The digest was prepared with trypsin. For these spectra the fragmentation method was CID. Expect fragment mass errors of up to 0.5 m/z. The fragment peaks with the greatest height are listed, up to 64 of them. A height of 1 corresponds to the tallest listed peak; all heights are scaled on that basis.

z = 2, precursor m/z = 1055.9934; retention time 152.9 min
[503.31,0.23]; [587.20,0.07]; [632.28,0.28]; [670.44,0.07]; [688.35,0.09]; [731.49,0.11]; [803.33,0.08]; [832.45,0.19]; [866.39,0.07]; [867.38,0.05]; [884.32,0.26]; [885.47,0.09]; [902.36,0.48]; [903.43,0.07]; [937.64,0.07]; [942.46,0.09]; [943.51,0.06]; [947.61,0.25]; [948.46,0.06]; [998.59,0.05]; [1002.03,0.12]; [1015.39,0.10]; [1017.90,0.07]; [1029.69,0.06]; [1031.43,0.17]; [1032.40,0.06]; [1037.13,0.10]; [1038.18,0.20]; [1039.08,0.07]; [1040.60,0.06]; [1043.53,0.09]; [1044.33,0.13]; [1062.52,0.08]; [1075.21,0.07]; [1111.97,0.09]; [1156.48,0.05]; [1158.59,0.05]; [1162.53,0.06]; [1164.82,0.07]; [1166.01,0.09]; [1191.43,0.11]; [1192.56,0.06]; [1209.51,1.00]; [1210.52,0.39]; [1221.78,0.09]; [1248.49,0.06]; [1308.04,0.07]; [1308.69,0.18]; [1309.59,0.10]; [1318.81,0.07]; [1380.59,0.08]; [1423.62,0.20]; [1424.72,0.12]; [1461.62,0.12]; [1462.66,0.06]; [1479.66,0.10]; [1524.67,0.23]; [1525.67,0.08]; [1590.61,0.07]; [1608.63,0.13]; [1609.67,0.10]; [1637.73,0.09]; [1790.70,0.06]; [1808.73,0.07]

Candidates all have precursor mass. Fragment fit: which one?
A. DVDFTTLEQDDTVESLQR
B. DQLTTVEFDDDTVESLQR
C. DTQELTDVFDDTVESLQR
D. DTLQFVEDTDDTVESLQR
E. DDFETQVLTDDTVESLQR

C, i.e. DTQELTDVFDDTVESLQR. b and y ions matched to peaks: 13 for A, 12 for B, 22 for C, 13 for D and 16 for E.

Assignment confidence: very strong, 99%
Ion assignments: 1209.51 = y10 | 902.36 = b8 | 1210.52 = y10 M+1 | 632.28 = y5 | 884.32 = b8-H2O | 1524.67 = y13 | 503.31 = y4 | 1423.62 = y12 | 832.45 = y7 | 1308.69 = y11 | 1031.43 = b9-H2O | 1608.63 = b14 | 1424.72 = y12 M+1 | 1461.62 = b13-H2O | 731.49 = y6 | 1479.66 = b13 | 1309.59 = y11 M+1 | 1609.67 = b14 M+1 | 885.47 = b8-H2O M+1 | 688.35 = b6 | 1637.73 = y14 | 803.33 = b7 | 1525.67 = y13 M+1 | 1062.52 = y9 | 1380.59 = b12 | 587.20 = b5 | 1808.73 = b16 | 1590.61 = b14-H2O | 903.43 = b8 M+1 | 1790.70 = b16-H2O | 998.59 = y17++